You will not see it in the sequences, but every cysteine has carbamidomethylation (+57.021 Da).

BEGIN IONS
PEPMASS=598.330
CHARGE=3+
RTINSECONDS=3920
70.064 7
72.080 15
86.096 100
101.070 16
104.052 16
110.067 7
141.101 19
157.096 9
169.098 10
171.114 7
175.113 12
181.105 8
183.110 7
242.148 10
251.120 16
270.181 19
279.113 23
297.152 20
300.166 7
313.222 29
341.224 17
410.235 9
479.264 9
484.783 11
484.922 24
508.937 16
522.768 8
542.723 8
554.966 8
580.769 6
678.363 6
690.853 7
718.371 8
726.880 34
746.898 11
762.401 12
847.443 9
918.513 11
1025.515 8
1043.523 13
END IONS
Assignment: VGIAPAQIPTSFGHELR (prob. 90%)
Chemical formula: C81H129N23O23 | Monoisotopic mass: 1791.9632 Da | Explained intensity: 64% | Bond coverage: 6 of 16 | Precursor neutral mass: 1791.968 Da | Order not fixed by the main ion series: A6-I8, P9-R17
Assigned peaks: 86.096 (imm(L/I)), 726.880 (y13(2+)), 313.222 (a4), 297.152 (internal-PAQ), 270.181 (b3), 141.101 (internal-AP-28), 341.224 (b4), 101.070 (imm(Q)), 72.080 (imm(V)), 1043.523 (y9), 762.401 (y14(2+)), 169.098 (internal-AP), 242.148 (internal-QI), 410.235 (internal-PAQI), 157.096 (b2), 847.443 (y16(2+)), 1025.515 (y9-18), 718.371 (y13-17(2+)), 70.064 (imm(P)), 171.114 (internal-GI), 678.363 (y12(2+))

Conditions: In terms of species, the sample is from Morus alba. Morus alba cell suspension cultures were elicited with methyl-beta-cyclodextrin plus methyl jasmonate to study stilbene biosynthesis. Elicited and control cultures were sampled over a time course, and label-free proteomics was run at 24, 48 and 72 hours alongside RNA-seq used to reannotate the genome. Experimental condition: material: suspension culture cells; extract: total protein, phenol extraction, tryptic digest; treatment: control (unelicited); time: 72 h. Proteins were cut into peptides with trypsin. Acquisition: CID on 6550 iFunnel Q-TOF LC/MS.